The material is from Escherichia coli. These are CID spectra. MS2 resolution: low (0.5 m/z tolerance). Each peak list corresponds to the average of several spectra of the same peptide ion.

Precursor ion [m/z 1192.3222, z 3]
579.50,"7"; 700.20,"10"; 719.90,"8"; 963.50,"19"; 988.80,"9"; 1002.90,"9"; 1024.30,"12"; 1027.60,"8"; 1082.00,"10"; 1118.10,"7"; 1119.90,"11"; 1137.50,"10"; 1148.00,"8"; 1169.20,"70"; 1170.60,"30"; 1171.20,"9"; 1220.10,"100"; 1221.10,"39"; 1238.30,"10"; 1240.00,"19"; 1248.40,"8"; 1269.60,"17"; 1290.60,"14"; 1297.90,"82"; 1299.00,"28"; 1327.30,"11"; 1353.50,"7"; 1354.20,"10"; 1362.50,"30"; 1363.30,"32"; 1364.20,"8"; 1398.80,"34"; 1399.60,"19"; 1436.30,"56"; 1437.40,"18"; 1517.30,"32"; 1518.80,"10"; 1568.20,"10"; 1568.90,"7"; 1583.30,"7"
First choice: LLLTTYFEGVTPNLDTITALPVQGLHVDLVHGK
Est. probability: 90%
Not ruled out: none close
Calculated monoisotopic mass: 3573.9447 Da
Share of listed intensity explained: 51%
Protein: 5-methyltetrahydropteroyltriglutamate--homocysteine methyltransferase (metE, P25665)
Organism: Escherichia coli
Residues whose order the peaks leave open: L1-T5, Y6-F7, P12-L20, P21-K33
Peak assignments: y13++ at 700.20; b8-H2O at 963.50; b10 or b21++ at 1137.50; y22++ at 1169.20; y23++ at 1220.10; y24++ at 1269.60; y25++ at 1297.90; b25-H2O++ at 1327.30; y26-H2O++ at 1353.50; y26++ at 1362.50; y13 at 1398.80; y28++ at 1517.30; y29++ or b29++ at 1568.20